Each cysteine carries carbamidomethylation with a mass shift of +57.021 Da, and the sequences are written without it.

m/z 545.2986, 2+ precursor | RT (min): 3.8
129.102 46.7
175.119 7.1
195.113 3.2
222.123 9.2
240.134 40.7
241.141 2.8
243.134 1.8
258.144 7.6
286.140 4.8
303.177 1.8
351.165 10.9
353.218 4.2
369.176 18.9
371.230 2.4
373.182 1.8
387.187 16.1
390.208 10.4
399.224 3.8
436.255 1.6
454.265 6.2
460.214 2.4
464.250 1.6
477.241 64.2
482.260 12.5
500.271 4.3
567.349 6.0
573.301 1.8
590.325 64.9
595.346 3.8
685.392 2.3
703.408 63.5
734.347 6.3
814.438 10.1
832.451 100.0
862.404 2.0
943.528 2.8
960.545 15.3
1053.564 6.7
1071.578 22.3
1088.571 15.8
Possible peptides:
#1 EKELLSSQR: 99%
Elemental formula: C45H80N14O17 | Calculated monoisotopic mass: 1088.5826 Da | Precursor mass error: +0.1 ppm | Explained intensity: 75% | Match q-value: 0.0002 | Precursor neutral mass: 1088.583 Da
Peak labels:
  175.119 y1
  303.177 y2
  390.208 y3
  477.241 y4
  590.325 y5
  703.408 y6
  832.451 y7
  960.545 y8
  258.144 b2
  387.187 b3
  500.271 b4
  373.182 y3-NH3
  460.214 y4-NH3
  573.301 y5-NH3
  685.392 y6-H2O
  814.438 y7-H2O
  943.528 y8-NH3
  240.134 b2-H2O
  369.176 b3-H2O
  482.260 b4-H2O
  595.346 b5-H2O
  243.134 internal EL
  353.218 internal KEL-H2O
  371.230 internal KEL

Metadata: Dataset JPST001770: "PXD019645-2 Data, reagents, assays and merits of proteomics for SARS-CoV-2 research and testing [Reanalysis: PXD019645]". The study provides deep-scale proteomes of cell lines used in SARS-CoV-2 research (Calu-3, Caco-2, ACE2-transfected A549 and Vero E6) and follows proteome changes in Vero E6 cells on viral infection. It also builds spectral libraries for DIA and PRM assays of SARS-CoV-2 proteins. Proteins were cut into peptides with trypsin. The peptides were measured on Orbitrap Fusion Lumos.